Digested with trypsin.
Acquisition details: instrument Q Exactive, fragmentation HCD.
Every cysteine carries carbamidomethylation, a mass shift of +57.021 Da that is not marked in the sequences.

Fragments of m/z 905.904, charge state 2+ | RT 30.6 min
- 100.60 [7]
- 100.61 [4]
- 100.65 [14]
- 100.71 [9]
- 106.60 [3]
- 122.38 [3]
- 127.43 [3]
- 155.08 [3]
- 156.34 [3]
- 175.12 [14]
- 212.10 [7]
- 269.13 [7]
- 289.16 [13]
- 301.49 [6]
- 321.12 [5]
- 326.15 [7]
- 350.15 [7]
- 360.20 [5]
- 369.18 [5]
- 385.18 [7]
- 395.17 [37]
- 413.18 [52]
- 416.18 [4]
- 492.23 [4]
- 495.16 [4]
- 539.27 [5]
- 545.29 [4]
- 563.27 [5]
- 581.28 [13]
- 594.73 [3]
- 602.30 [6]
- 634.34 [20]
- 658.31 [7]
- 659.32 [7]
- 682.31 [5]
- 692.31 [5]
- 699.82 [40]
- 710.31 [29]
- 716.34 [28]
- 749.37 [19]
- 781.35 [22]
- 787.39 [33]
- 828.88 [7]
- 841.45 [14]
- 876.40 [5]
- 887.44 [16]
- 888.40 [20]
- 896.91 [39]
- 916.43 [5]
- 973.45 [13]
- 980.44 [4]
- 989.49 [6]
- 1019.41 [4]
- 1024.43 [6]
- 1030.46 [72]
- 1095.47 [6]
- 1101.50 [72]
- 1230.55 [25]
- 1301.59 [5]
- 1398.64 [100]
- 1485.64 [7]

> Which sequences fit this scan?
  PGGGGSPAEAGGEAGGGGGAAGGR - 0.99

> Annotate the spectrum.
175.12 y1, 289.16 y3, 360.20 y4, 545.29 y7, 602.30 y8, 659.32 y9, 716.34 y10, 787.39 y11, 916.43 y12, 973.45 y13, 1030.46 y14, 1101.50 y15, 1230.55 y16, 1301.59 y17, 1398.64 y18, 699.82 y18²⁺, 1485.64 y19, 828.88 y22²⁺, 155.08 b2, 212.10 b3, 269.13 b4, 326.15 b5, 413.18 b6, 581.28 b8, 710.31 b9, 781.35 b10, 1024.43 b13, 1095.47 b14, 395.17 b6-H2O, 492.23 b7-H2O, 563.27 b8-H2O, 692.31 b9-H2O, 385.18 a6, 896.91 precursor-H2O²⁺, 369.18 internal PAEA

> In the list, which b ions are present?
b2, b3, b4, b5, b6, b8, b9, b10, b13 and b14.